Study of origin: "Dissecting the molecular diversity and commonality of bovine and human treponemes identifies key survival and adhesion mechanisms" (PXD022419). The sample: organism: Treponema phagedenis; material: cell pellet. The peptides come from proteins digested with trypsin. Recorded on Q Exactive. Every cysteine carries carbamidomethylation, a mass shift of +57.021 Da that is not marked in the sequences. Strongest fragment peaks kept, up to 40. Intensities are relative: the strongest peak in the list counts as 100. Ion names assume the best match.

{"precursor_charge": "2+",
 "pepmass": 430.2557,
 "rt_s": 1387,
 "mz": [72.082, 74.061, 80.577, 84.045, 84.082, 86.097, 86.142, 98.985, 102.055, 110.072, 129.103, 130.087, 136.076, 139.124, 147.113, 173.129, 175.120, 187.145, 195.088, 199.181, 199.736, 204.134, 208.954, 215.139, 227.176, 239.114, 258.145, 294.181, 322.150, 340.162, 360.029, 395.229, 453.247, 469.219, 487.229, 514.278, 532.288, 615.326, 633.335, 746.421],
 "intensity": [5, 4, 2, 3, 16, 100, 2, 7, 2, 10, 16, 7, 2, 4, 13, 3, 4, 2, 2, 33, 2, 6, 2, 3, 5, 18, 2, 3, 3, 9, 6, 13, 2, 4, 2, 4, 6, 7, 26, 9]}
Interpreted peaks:
  147.113 y1
  294.181 y2
  395.229 y3
  532.288 y4
  633.335 y5
  746.421 y6
  227.176 b2
  129.103 y1-H2O
  130.087 y1-NH3
  514.278 y4-H2O
  615.326 y5-H2O
  199.181 a2
  187.145 int. IT-CO
  215.139 int. IT
  239.114 int. TH
  322.150 int. THT-H2O
  340.162 int. THT
  453.247 int. ITHT
  487.229 int. THTF
  74.061 immonium T
  84.082 immonium K-NH3
  86.097 immonium L/I
  110.072 immonium H
Suggested sequence: LITHTFK
Confidence: almost certain
Next best: none close
Modified residues: none
Chemical formula: C41H66N10O10
Calculated mass: 858.4963 Da
Intensity explained: 84%
Bonds covered: 6 of 6
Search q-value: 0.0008
Measured neutral mass: 858.497 Da
Order not shown by the fragments: none